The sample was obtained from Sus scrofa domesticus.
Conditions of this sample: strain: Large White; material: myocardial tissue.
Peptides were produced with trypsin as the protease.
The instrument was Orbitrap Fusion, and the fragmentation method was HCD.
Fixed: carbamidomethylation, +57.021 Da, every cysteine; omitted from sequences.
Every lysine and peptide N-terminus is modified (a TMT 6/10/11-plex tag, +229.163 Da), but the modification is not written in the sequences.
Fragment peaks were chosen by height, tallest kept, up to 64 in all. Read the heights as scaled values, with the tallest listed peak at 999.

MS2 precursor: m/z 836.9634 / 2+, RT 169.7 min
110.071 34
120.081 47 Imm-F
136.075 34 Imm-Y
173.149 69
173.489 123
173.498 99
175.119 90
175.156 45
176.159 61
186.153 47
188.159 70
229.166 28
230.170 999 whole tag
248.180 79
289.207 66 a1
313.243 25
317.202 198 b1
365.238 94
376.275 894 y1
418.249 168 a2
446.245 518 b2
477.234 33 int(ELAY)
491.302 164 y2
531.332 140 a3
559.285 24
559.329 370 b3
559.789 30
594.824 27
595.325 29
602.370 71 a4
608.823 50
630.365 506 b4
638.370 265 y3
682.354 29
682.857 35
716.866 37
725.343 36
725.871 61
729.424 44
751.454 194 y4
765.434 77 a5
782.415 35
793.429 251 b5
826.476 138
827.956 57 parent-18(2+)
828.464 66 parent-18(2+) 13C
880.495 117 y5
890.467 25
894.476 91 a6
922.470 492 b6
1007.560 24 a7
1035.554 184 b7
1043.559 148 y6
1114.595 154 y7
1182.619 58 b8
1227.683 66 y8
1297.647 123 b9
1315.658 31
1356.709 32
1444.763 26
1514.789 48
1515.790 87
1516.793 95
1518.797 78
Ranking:
#1 SELAYEIFDK (0.99)
PTMs: only the fixed ones
Error: -0.2 ppm
Matched intensity: 78%
Backbone bonds with an ion: 9 of 9
Measured neutral mass: 1671.912 Da
Order taken from the database: none